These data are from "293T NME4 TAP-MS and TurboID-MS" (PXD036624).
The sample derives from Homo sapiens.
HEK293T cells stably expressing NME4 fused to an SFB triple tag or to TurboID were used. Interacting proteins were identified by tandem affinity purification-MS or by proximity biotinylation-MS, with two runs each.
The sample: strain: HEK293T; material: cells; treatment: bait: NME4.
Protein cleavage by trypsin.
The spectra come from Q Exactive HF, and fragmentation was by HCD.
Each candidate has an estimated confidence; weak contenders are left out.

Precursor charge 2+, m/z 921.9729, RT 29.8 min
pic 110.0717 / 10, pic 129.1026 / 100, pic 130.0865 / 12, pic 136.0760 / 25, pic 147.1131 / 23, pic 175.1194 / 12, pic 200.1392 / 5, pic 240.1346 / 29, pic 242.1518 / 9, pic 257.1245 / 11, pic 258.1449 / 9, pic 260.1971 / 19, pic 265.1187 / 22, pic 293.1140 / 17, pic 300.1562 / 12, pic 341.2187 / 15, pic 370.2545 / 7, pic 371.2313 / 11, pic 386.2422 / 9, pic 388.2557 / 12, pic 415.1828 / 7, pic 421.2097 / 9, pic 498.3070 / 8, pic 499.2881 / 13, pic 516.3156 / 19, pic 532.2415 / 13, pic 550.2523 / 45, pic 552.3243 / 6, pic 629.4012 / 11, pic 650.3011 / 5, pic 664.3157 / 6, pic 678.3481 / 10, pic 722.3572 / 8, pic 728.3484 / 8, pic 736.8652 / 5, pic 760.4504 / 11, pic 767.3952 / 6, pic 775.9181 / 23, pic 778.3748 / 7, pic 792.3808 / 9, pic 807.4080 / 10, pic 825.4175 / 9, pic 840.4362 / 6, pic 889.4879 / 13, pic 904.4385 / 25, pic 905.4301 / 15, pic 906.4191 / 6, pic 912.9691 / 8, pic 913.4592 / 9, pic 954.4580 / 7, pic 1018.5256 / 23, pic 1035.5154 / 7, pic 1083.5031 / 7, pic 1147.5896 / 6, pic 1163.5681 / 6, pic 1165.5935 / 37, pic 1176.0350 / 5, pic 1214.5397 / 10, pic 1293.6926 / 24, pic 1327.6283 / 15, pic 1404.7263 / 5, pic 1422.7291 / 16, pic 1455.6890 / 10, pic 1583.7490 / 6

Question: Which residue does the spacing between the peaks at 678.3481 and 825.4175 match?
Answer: The interval measures 147.0694 and matches phenylalanine (F), residue mass 147.0684.

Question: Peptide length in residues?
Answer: 14 residues.

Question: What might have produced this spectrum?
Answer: YEKEKFEEMIQQIK (very high)

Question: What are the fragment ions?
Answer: 129.1026 [y(1)-18]; 550.2523 [b(4)]; 1165.5935 [y(9)]; 240.1346 [EK-18 internal]; 136.0760 [Y immonium]; 1293.6926 [y(10)]; 1018.5256 [y(8)]; 147.1131 [y(1)]; 775.9181 [y(12)^2+]; 265.1187 [a(2)]; 260.1971 [y(2)]; 516.3156 [y(4)]; 293.1140 [b(2)]; 1422.7291 [y(11)]; 1327.6283 [b(10)]; 499.2881 [y(4)-17]; 889.4879 [y(7)]; 532.2415 [b(4)-18]; 388.2557 [y(3)]; 130.0865 [y(1)-17]; 629.4012 [y(5)]; 371.2313 [y(3)-17]; 257.1245 [QQ internal]; 1455.6890 [b(11)]; 807.4080 [b(6)-18]; 678.3481 [b(5)]; 1214.5397 [b(9)]; 258.1449 [EK internal]; 825.4175 [b(6)]; 913.4592 [p-17^2+]; 386.2422 [KEK internal]; 792.3808 [b(12)^2+]; 242.1518 [IQ internal]; 421.2097 [b(3)]; 912.9691 [p-18^2+]; 498.3070 [y(4)-18]; 728.3484 [b(11)^2+]; 1083.5031 [b(8)]; 954.4580 [b(7)]; 1147.5896 [y(9)-18]; 664.3157 [b(10)^2+]; 840.4362 [y(13)^2+]; 1583.7490 [b(12)]; 1404.7263 [y(11)-18]

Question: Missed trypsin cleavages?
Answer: 2 missed: after K3 and K5.